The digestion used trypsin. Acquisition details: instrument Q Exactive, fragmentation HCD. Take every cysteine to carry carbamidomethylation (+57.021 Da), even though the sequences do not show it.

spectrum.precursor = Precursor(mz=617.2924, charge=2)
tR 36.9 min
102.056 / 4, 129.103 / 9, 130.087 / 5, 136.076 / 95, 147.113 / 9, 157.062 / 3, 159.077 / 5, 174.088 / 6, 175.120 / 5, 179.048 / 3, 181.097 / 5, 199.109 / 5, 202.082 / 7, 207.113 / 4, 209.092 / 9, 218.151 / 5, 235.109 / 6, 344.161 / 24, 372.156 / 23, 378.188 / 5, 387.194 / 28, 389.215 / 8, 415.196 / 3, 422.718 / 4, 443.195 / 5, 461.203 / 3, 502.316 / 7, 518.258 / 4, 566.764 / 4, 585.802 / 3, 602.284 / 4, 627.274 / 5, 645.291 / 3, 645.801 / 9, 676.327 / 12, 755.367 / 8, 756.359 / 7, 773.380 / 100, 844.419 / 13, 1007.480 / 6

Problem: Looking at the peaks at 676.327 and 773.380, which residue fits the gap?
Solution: Delta = 97.053; match: proline (P) (residue mass 97.053).

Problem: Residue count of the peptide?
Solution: Its length is 12 residues.

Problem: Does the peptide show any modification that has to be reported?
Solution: Modifications to report: none.

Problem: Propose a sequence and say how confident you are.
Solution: EPYAPGTEGNAK (confidence 99%)

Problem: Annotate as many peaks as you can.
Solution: 147.113 -> y1; 218.151 -> y2; 389.215 -> y4; 518.258 -> y5; 676.327 -> y7; 773.380 -> y8; 387.194 -> y8(2+); 844.419 -> y9; 1007.480 -> y10; 461.203 -> b4; 129.103 -> y1-H2O; 130.087 -> y1-NH3; 602.284 -> y6-NH3; 755.367 -> y8-H2O; 756.359 -> y8-NH3; 378.188 -> y8-H2O(2+); 209.092 -> b2-H2O; 372.156 -> b3-H2O; 443.195 -> b4-H2O; 102.056 -> a1; 199.109 -> a2; 159.077 -> int GT; 207.113 -> int YA-CO; 235.109 -> int YA; 136.076 -> immonium Y

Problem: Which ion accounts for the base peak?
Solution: m/z 773.380 is assigned as y8, that is, the last 8 residues (PGTEGNAK), charge 1+.

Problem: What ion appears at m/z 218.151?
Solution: At m/z 218.151: y2, corresponding to the last 2 residues (AK), charge 1+.

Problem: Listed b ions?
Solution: b4.